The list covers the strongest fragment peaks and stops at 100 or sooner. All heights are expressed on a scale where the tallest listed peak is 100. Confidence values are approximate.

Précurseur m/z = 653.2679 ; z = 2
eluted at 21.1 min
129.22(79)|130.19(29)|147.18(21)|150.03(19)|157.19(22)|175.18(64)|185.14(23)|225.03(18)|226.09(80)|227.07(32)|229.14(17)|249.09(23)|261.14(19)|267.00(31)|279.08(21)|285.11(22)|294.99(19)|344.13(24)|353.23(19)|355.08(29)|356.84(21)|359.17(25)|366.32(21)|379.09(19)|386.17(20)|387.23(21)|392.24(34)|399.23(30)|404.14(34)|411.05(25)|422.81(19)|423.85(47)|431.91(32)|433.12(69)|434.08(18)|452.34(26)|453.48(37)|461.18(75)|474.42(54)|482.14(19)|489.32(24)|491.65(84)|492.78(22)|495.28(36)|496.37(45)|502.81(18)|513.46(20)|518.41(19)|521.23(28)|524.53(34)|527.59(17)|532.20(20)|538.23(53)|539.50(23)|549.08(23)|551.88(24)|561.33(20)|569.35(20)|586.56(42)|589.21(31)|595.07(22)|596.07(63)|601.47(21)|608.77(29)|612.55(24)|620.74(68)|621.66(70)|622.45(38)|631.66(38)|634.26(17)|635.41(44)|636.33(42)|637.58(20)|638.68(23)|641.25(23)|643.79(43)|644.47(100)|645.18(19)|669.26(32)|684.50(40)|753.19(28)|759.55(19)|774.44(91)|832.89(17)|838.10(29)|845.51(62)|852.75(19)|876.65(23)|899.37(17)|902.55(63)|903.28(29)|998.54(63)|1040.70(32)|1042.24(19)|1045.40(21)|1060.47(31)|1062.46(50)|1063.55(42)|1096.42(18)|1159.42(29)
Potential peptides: {"DKC[Carbamidomethyl]SM[Oxidation]FEMNK": "85%", "DKC[Carbamidomethyl]SMFEM[Oxidation]NK": "10%"}
Same sequence; the site is what is uncertain.
Modifications: carbamidomethylation on C3 and oxidation on M5
Chemical formula: C52H84N14O19S3
Calculated monoisotopic mass: 1304.5199 Da
Intensity explained: 19%
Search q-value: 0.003
Protein's organism: Methylorubrum extorquens
Measured neutral mass: 1304.521 Da
Order not shown by the fragments: S4-F6
Labelled peaks, taking the likeliest candidate: 644.47 = precursor-H2O(2+) | 129.22 = y1-H2O | 902.55 = y7 | 596.07 = y9(2+) | 1062.46 = y8 | 1063.55 = y8+i | 392.24 = y3 | 404.14 = b3 | 1159.42 = b9 | 521.23 = y4 | 1045.40 = b8 | 387.23 = b3-NH3 | 147.18 = y1 | 386.17 = b3-H2O | 261.14 = y2

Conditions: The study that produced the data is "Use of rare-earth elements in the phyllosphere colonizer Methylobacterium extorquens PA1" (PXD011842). Sample origin: Methylorubrum extorquens PA1. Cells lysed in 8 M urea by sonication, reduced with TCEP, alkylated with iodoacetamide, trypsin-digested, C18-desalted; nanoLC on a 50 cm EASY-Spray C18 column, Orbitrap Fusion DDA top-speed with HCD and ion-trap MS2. The sample: strain: PA1; material: bacterial cells. Proteolytic enzyme: trypsin. MS/MS on Orbitrap Fusion, fragmentation by HCD. The fragment scans are low resolution (about ±0.5 m/z).